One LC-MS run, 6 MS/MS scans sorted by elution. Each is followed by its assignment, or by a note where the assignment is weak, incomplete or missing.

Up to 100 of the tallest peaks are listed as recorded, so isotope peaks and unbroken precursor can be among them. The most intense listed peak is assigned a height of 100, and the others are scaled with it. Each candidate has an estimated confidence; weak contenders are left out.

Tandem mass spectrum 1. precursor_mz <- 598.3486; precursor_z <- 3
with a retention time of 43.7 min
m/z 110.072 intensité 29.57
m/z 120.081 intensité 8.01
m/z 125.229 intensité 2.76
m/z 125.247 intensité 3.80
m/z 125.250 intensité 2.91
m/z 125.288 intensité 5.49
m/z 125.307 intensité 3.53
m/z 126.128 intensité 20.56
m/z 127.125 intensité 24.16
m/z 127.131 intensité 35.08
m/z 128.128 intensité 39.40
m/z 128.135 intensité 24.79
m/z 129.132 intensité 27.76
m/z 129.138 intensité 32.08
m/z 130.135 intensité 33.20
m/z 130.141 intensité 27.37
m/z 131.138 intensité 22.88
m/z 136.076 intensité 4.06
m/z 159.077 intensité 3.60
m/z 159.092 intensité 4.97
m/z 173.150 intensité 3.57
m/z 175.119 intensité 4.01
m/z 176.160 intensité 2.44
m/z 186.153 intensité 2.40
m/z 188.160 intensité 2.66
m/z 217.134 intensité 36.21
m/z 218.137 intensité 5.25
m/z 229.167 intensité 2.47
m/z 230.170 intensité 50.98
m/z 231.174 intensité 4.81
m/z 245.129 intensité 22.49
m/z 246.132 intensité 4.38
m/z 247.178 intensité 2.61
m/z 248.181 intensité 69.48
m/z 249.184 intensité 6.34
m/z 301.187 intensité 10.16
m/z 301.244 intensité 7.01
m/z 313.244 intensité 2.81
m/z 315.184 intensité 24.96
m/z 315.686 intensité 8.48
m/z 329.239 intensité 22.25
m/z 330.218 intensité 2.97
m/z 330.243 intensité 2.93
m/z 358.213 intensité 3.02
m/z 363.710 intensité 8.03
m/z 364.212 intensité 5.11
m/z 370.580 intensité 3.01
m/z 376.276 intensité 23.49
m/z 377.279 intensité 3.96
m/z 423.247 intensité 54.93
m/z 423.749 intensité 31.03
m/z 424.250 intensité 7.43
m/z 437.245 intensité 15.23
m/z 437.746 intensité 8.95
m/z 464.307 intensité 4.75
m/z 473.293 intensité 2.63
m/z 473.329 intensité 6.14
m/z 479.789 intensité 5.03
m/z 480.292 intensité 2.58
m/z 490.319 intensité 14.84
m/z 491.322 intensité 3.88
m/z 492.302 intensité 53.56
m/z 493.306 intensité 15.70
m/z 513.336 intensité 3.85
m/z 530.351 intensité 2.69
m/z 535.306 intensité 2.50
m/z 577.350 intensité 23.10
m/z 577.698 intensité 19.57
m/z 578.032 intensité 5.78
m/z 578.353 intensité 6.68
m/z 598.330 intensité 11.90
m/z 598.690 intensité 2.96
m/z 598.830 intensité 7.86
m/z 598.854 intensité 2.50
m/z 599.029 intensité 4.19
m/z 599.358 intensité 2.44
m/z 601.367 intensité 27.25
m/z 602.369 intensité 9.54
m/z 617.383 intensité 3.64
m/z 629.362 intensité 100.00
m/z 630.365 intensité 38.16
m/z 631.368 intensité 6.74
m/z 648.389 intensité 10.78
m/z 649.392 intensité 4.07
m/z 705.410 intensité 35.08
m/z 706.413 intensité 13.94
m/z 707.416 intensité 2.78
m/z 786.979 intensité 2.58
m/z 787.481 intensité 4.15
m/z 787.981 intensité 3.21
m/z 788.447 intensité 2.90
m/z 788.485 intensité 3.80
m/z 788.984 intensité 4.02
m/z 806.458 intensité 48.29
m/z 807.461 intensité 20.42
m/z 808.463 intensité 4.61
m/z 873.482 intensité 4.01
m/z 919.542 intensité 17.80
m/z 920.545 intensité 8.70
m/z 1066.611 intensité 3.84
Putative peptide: [+229.1629]-VYHPFITGASNK[+229.1629] as its M+1 isotope - probable, 90%
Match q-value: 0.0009
Stretches of unproven order: none
Peak identities: Imm-H 110.072 | Imm-F 120.081 | tag reporter 126.128 | tag reporter 127.125 | tag reporter 127.131 | tag reporter 128.128 | tag reporter 128.135 | tag reporter 129.132 | tag reporter 129.138 | tag reporter 130.135 | tag reporter 130.141 | tag reporter 131.138 | Imm-Y 136.076 | int TG 159.077 | int PF-CO 217.134 | int PF-CO isotope 218.137 | whole tag 230.170 | whole tag isotope 231.174 | int PF 245.129 | int PF isotope 246.132 | a1 301.244 | b3++ 315.184 | b3++ isotope 315.686 | b1 329.239 | b1 isotope 330.243 | int PFI 358.213 | b4++ 363.710 | b4++ isotope 364.212 | y1 376.276 | y1 isotope 377.279 | b5++ 437.245 | b5++ isotope 437.746 | a2 464.307 | y2-NH3 473.293 | y2 490.319 | y2 isotope 491.322 | b2 492.302 | b2 isotope 493.306 | b7-H2O++ 535.306 | y3 577.350 | y3 isotope 578.353 | a3 601.367 | a3 isotope 602.369 | b3 629.362 | b3 isotope 630.365 | b3 2nd isotope 631.368 | y4 648.389 | y4 isotope 649.392 | y5 705.410 | y5 isotope 706.413 | y5 2nd isotope 707.416 | y6-H2O 788.447 | y6 806.458 | y6 isotope 807.461 | y6 2nd isotope 808.463 | b5 873.482 | y7 919.542 | y7 isotope 920.545 | y8 1066.611

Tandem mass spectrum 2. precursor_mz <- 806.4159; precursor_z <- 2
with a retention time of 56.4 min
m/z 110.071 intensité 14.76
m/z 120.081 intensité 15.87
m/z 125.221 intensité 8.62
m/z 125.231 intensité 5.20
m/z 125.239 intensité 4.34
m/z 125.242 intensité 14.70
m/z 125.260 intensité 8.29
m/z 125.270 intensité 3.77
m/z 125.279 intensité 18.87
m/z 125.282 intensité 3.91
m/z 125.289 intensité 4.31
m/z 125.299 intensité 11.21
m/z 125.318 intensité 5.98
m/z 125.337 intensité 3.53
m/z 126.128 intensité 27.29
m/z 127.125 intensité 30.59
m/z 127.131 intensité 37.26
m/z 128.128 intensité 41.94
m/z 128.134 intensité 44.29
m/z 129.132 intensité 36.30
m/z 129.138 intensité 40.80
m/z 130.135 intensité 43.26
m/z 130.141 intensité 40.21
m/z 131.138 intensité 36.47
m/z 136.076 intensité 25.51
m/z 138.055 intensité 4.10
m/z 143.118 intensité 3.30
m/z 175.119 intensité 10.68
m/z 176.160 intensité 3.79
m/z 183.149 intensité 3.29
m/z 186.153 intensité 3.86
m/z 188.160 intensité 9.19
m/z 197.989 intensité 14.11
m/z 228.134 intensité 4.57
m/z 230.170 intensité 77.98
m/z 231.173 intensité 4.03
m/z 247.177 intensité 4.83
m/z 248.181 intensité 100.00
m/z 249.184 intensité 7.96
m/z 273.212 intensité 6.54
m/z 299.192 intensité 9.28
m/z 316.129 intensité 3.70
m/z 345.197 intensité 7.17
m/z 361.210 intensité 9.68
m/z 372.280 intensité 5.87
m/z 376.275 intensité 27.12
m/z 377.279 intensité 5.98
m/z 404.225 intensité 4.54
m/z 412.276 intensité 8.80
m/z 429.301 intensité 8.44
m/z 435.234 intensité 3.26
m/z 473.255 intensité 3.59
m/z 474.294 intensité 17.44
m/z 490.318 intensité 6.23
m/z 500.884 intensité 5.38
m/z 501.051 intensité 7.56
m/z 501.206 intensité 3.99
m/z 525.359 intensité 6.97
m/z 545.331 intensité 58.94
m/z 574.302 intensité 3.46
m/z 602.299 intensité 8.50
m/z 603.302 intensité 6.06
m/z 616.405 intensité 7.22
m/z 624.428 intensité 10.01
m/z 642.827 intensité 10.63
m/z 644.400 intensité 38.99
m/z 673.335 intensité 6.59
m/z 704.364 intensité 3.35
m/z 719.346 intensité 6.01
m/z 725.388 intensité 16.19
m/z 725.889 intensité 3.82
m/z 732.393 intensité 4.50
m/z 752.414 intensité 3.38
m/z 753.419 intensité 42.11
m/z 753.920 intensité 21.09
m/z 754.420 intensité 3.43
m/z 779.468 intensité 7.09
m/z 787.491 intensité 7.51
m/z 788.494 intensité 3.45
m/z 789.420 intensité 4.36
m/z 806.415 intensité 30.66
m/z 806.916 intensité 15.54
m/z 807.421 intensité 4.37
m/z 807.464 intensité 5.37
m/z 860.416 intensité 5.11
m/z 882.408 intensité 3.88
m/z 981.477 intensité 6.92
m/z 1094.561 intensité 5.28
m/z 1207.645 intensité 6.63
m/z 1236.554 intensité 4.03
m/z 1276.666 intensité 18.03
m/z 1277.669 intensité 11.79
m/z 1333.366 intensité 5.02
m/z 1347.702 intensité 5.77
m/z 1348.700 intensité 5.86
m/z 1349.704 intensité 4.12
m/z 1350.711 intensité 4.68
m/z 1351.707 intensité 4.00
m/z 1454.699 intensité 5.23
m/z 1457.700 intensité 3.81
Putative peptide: [+229.1629]-DQEAWFNDK[+229.1629] as its M+1 isotope - uncertain, 45%
Peak identities: Imm-F 120.081 | tag reporter 126.128 | tag reporter 127.125 | tag reporter 127.131 | tag reporter 128.128 | tag reporter 128.134 | tag reporter 129.132 | tag reporter 129.138 | tag reporter 130.135 | tag reporter 130.141 | tag reporter 131.138 | whole tag 230.170 | whole tag isotope 231.173 | b1 345.197 | y1 376.275 | y1 isotope 377.279 | b2 473.255 | a3 574.302 | b3 602.299 | b3 isotope 603.302 | b4 673.335 | y4 752.414 | y4 isotope 753.419 | y4 2nd isotope 754.420

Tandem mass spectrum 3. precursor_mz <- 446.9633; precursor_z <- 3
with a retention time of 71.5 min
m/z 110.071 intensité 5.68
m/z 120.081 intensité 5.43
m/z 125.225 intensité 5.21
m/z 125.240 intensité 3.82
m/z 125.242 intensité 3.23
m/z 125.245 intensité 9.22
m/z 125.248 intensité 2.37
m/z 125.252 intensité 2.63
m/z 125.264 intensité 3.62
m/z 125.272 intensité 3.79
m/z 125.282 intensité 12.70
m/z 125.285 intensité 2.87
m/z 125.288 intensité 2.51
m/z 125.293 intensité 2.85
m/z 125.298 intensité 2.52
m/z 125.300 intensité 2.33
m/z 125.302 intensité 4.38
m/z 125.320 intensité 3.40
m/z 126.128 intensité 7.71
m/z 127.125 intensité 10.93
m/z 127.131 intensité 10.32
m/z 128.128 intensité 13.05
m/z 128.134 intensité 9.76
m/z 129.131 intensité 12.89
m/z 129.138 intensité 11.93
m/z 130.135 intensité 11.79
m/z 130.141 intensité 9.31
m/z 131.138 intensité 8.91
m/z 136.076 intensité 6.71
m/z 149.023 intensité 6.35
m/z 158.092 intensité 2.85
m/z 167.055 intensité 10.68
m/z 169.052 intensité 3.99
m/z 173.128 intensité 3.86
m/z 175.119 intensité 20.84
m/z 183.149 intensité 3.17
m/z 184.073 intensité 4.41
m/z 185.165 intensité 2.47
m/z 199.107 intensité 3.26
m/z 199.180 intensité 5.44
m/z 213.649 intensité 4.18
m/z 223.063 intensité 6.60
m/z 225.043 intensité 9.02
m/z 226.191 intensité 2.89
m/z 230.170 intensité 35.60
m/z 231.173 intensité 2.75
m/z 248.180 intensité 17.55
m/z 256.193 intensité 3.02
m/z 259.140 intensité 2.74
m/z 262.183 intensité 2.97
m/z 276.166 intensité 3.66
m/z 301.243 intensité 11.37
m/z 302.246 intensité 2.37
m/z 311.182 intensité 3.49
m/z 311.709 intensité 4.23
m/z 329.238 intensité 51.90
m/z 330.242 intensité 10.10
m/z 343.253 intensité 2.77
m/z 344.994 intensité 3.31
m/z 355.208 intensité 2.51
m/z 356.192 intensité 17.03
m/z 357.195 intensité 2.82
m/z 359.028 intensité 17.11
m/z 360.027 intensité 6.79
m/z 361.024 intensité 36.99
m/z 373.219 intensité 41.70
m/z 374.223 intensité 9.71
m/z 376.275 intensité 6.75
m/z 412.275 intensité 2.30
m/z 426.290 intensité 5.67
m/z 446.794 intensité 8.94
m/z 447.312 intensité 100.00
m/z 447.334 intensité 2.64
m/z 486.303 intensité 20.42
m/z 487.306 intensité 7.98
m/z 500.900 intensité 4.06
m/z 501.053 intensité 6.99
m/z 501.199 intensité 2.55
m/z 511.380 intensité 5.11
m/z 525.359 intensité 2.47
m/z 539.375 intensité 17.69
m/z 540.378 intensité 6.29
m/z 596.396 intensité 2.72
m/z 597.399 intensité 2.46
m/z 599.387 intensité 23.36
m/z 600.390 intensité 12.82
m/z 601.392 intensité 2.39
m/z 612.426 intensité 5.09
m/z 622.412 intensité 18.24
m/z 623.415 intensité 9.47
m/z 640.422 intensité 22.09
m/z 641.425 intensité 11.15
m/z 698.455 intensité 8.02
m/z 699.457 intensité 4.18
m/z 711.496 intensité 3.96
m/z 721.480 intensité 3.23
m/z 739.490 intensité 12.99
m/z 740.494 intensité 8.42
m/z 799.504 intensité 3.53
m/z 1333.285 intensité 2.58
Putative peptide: [+229.1629]-VPITVIIPTR as its M+1 isotope - secure, 99%
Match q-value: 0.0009
Protein: Tripeptidyl-peptidase 2 (tpp2, A0A8C5B0P7)
Position in protein: 630-639
Stretches of unproven order: none
Peak identities: tag reporter 126.128 | tag reporter 127.125 | tag reporter 127.131 | tag reporter 128.128 | tag reporter 128.134 | tag reporter 129.131 | tag reporter 129.138 | tag reporter 130.135 | tag reporter 130.141 | tag reporter 131.138 | y1-NH3 158.092 | y1 175.119 | int PT 199.107 | whole tag 230.170 | whole tag isotope 231.173 | y2-NH3 259.140 | y2 276.166 | a1 301.243 | a1 isotope 302.246 | b1 329.238 | b1 isotope 330.242 | y3-H2O 355.208 | y3-NH3 356.192 | y3-NH3 isotope 357.195 | y3 373.219 | y3 isotope 374.223 | b2 426.290 | y4 486.303 | y4 isotope 487.306 | a3 511.380 | b3 539.375 | b3 isotope 540.378 | y5 599.387 | y5 isotope 600.390 | y5 2nd isotope 601.392 | a4 612.426 | b4-H2O 622.412 | b4-H2O isotope 623.415 | b4 640.422 | b4 isotope 641.425 | y6 698.455 | y6 isotope 699.457 | a5 711.496 | b5-H2O 721.480 | b5 739.490 | b5 isotope 740.494 | y7 799.504

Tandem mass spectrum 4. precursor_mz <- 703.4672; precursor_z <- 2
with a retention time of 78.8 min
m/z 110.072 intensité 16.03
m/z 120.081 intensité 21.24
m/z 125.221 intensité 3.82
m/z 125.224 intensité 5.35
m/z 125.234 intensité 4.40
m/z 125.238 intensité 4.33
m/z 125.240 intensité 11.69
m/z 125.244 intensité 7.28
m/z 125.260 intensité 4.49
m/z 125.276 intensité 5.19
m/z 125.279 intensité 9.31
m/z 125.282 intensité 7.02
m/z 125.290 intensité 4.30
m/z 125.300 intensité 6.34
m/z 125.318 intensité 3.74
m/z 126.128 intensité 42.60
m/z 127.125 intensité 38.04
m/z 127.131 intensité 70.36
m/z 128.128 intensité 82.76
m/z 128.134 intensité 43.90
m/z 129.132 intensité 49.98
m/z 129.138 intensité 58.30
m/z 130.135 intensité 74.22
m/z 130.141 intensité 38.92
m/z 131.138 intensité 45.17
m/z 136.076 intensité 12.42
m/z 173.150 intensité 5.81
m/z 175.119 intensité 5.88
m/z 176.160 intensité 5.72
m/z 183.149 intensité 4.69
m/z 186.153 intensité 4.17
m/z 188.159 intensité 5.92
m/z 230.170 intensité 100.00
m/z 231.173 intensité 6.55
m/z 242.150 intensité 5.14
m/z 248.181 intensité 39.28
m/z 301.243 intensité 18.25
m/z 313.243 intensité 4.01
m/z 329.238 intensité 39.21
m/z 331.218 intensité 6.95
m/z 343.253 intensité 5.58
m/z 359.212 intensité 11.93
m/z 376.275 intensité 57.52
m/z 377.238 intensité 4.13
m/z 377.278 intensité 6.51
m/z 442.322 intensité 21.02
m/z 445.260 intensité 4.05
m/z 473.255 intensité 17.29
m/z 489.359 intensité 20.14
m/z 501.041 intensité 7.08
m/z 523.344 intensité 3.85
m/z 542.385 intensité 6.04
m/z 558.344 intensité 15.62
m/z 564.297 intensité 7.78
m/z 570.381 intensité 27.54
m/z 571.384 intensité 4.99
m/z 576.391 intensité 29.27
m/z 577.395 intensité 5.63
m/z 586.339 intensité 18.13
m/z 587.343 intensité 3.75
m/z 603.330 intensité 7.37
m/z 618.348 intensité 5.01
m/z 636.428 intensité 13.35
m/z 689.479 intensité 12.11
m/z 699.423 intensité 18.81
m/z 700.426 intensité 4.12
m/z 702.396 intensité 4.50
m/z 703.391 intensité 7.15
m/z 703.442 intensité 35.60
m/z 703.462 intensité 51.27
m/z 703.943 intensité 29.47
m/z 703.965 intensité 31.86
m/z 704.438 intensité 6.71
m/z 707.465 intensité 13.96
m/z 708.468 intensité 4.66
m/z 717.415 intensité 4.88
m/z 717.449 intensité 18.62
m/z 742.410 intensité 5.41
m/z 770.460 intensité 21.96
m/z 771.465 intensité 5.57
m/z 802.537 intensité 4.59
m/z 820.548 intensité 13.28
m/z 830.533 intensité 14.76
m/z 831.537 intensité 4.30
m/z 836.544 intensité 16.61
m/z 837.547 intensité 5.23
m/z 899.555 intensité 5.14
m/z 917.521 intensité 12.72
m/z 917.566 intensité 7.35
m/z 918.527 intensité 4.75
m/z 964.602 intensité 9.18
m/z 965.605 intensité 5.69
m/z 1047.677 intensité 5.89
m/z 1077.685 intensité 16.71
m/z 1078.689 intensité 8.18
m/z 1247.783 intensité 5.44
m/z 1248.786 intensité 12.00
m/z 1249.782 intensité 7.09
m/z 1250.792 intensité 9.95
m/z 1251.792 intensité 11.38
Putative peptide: [+229.1629]-VLQFISIK[+229.1629] - probable, 90%
Precursor error: +6.3 ppm
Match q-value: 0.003
Protein: Nudix (nucleoside diphosphate linked moiety X)-type motif 9 (nudt9, A0A8C5F6H9)
Position in protein: 313-320
Stretches of unproven order: none
Peak identities: Imm-F 120.081 | tag reporter 126.128 | tag reporter 127.125 | tag reporter 127.131 | tag reporter 128.128 | tag reporter 128.134 | tag reporter 129.132 | tag reporter 129.138 | tag reporter 130.135 | tag reporter 130.141 | tag reporter 131.138 | whole tag 230.170 | whole tag isotope 231.173 | a1 301.243 | b1 329.238 | y1 376.275 | y1 isotope 377.278 | b2 442.322 | y2 489.359 | a3 542.385 | b3 570.381 | b3 isotope 571.384 | y3 576.391 | y3 isotope 577.395 | y4 689.479 | p++ 703.462 | p++ isotope 703.965 | b4 717.449 | a5 802.537 | b5 830.533 | b5 isotope 831.537 | y5 836.544 | y5 isotope 837.547 | b6-H2O 899.555 | b6 917.566 | y6 964.602 | y6 isotope 965.605 | y7 1077.685 | y7 isotope 1078.689

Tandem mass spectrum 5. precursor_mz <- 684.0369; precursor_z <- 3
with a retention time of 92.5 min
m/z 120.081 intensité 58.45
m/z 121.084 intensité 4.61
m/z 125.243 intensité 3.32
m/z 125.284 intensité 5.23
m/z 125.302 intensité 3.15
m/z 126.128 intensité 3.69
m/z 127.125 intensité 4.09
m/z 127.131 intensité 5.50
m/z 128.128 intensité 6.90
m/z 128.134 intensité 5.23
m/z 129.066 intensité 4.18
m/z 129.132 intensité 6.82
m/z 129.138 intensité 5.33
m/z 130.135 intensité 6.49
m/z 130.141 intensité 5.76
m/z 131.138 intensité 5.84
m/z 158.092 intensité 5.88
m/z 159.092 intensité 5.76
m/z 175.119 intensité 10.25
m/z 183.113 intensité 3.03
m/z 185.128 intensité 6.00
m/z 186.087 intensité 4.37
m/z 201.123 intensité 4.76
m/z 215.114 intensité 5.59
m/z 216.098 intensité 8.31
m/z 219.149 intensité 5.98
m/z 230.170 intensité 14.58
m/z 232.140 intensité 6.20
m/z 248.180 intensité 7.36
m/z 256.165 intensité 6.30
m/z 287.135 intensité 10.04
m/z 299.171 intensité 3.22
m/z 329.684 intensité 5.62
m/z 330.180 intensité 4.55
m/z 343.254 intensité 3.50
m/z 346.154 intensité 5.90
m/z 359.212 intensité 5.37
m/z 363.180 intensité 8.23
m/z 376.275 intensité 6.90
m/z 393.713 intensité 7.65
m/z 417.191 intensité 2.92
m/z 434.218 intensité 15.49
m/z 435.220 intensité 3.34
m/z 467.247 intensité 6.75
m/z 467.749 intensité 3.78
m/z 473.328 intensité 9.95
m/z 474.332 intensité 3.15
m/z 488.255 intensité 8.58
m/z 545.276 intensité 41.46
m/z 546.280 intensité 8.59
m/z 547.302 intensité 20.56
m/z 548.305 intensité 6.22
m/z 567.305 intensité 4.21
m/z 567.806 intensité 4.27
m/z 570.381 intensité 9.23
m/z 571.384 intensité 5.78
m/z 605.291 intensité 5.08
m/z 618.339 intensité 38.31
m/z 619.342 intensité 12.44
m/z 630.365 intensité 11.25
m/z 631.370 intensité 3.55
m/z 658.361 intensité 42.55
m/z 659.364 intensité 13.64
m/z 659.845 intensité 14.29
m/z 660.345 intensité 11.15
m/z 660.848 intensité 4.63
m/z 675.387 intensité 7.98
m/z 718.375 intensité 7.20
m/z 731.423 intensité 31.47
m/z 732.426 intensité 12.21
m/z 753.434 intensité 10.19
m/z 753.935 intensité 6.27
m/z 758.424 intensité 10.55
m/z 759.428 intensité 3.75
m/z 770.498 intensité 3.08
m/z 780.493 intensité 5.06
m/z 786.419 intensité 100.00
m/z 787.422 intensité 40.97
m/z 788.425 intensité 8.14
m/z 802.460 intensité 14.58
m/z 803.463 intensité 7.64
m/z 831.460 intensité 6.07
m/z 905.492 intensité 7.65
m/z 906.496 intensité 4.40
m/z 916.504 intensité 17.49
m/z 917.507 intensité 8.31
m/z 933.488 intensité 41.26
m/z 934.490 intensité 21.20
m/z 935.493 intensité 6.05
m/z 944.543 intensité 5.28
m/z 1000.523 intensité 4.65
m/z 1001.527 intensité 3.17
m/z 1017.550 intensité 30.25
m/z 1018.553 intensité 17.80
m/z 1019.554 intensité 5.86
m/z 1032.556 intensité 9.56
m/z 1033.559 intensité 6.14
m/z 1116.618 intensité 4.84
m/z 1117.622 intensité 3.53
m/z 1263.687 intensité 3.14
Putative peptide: [+229.1629]-EEGLQFVTNALALAMGR as its M+1 isotope - secure, 99%
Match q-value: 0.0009
Protein: Proteasome subunit beta (psmb12, A0A8C5F553)
Position in protein: 164-180
Stretches of unproven order: none
Peak identities: Imm-F 120.081 | Imm-F isotope 121.084 | tag reporter 126.128 | tag reporter 127.125 | tag reporter 127.131 | tag reporter 128.128 | tag reporter 128.134 | tag reporter 129.132 | tag reporter 129.138 | tag reporter 130.135 | tag reporter 130.141 | tag reporter 131.138 | y1-NH3 158.092 | y1 175.119 | int VT-H2O 183.113 | int AL 185.128 | int NA 186.087 | int VT 201.123 | y2-NH3 215.114 | int TN 216.098 | whole tag 230.170 | y2 232.140 | int ALA 256.165 | int TNA 287.135 | int GLQ 299.171 | y3-NH3 346.154 | b1 359.212 | y3 363.180 | y4-NH3 417.191 | y4 434.218 | y4 isotope 435.220 | b2 488.255 | b3 545.276 | b3 isotope 546.280 | y5 547.302 | y5 isotope 548.305 | y6 618.339 | y6 isotope 619.342 | a4 630.365 | a4 isotope 631.370 | b4 658.361 | b4 isotope 659.364 | y7 731.423 | y7 isotope 732.426 | a5 758.424 | a5 isotope 759.428 | b5 786.419 | b5 isotope 787.422 | b5 2nd isotope 788.425 | y8 802.460 | y8 isotope 803.463 | a6 905.492 | a6 isotope 906.496 | y9 916.504 | y9 isotope 917.507 | b6 933.488 | b6 isotope 934.490 | b6 2nd isotope 935.493 | y10-NH3 1000.523 | y10-NH3 isotope 1001.527 | y10 1017.550 | y10 isotope 1018.553 | y10 2nd isotope 1019.554 | b7 1032.556 | b7 isotope 1033.559 | y11 1116.618 | y11 isotope 1117.622 | y12 1263.687

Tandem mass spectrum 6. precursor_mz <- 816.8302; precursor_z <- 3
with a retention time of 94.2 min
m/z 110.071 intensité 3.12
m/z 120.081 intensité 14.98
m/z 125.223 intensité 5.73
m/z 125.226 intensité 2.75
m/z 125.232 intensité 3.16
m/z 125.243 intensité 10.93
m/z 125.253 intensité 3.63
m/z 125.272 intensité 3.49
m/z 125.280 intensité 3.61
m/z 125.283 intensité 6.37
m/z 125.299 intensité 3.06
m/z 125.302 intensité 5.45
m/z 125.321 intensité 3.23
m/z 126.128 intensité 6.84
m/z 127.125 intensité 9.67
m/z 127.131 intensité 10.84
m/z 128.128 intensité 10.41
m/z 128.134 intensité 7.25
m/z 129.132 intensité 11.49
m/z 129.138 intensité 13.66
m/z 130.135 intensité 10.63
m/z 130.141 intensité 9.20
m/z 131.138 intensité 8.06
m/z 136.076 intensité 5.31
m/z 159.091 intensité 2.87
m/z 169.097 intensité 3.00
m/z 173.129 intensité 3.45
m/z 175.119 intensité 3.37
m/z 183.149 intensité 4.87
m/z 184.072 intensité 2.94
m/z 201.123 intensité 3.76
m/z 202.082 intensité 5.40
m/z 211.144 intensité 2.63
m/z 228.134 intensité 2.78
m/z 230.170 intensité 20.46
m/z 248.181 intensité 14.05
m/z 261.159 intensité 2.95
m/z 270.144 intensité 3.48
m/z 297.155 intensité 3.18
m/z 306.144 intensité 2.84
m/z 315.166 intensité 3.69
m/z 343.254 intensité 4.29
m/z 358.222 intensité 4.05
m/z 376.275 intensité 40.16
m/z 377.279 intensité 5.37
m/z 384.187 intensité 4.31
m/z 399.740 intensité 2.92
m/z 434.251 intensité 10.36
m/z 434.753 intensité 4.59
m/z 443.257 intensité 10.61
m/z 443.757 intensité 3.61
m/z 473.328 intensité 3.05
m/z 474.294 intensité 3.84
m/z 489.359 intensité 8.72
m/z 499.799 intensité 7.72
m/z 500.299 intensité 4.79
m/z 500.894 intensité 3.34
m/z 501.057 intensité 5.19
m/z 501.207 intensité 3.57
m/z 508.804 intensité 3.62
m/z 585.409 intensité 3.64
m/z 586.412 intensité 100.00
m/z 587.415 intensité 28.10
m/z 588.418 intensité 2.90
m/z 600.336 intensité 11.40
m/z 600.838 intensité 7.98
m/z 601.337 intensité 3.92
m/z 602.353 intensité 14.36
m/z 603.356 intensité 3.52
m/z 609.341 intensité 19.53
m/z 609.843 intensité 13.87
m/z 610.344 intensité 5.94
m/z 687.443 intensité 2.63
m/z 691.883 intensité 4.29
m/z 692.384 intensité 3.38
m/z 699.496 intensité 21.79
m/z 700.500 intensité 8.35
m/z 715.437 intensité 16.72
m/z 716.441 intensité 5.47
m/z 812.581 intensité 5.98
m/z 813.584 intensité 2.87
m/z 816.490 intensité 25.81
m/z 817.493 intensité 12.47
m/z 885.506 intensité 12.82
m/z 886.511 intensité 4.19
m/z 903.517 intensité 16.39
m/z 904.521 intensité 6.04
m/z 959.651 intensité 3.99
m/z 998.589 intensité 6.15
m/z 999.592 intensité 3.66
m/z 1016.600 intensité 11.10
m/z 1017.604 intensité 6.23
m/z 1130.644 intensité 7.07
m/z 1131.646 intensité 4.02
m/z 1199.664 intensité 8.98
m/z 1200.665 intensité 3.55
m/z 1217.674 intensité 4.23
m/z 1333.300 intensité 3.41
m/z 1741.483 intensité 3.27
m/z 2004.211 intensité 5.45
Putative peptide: [+229.1629]-LMQITSLNSLSAFLLPIK[+229.1629] as its M+1 isotope - secure, 99%
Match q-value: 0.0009
Protein: GMP synthase (glutamine-hydrolyzing) (GMPS, A0A8C5CF81)
Position in protein: 513-530
Stretches of unproven order: T5-S6, L10-A12
Peak identities: Imm-F 120.081 | tag reporter 126.128 | tag reporter 127.125 | tag reporter 127.131 | tag reporter 128.128 | tag reporter 128.134 | tag reporter 129.132 | tag reporter 129.138 | tag reporter 130.135 | tag reporter 130.141 | tag reporter 131.138 | int SL-CO 173.129 | int LP-CO 183.149 | int NS-H2O 184.072 | int SL 201.123 | int NS 202.082 | int LP 211.144 | int LN 228.134 | whole tag 230.170 | int FL 261.159 | int SLN-H2O 297.155 | int SAF 306.144 | int SLN 315.166 | b1 343.254 | y1 376.275 | y1 isotope 377.279 | b2 474.294 | y2 489.359 | y3 586.412 | y3 isotope 587.415 | y3 2nd isotope 588.418 | b3 602.353 | b3 isotope 603.356 | a4 687.443 | y4 699.496 | y4 isotope 700.500 | b4 715.437 | b4 isotope 716.441 | y5 812.581 | y5 isotope 813.584 | p+++ 816.490 | b6-H2O 885.506 | b6-H2O isotope 886.511 | b6 903.517 | b6 isotope 904.521 | y6 959.651 | b7-H2O 998.589 | b7-H2O isotope 999.592 | b7 1016.600 | b7 isotope 1017.604 | b8 1130.644 | b8 isotope 1131.646 | b9-H2O 1199.664 | b9-H2O isotope 1200.665 | b9 1217.674

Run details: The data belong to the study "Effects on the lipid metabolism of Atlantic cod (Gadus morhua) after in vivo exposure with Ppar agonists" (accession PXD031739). The sample was obtained from Gadus morhua. Sample conditions: material: liver. The peptides come from proteins digested with trypsin. MS instrument: Q Exactive | fragmentation: HCD.